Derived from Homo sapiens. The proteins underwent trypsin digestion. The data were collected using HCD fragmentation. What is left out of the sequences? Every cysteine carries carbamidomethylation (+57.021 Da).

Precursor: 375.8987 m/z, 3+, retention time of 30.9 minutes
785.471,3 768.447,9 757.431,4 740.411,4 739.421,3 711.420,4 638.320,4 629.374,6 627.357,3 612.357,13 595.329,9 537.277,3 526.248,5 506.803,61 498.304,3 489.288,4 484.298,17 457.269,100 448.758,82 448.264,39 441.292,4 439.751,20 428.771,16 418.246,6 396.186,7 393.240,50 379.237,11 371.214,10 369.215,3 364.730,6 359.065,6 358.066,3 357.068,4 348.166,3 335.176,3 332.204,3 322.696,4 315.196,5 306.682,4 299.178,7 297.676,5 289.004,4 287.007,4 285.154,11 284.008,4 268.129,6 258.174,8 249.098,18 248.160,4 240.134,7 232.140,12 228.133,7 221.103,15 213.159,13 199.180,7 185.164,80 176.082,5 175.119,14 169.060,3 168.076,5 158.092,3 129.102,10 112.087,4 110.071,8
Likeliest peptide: IVQGVQLRGR - 0.99
Mass error: -3.2 ppm
Cleavages seen: 7 of 9
From protein: Brain-specific serine protease 4 (PRSS22, Q9GZN4)
Stretches of unproven order: Q6-R8
Labelled peaks: 112.09 is R-NH3 immonium, 158.09 is y1-NH3, 175.12 is y1, 185.16 is a2, 213.16 is b2, 228.13 is internal-VQ, 232.14 is y2, 285.15 is internal-VQG, 306.68 is y5-NH3++, 315.20 is y5++, 364.73 is y6++, 371.21 is y3-NH3, 393.24 is y7++, 448.76 is y8-NH3++, 457.27 is y8++, 484.30 is y4-NH3, 506.80 is y9++, 612.36 is y5-NH3, 711.42 is y6-NH3, 768.45 is y7-NH3, 785.47 is y7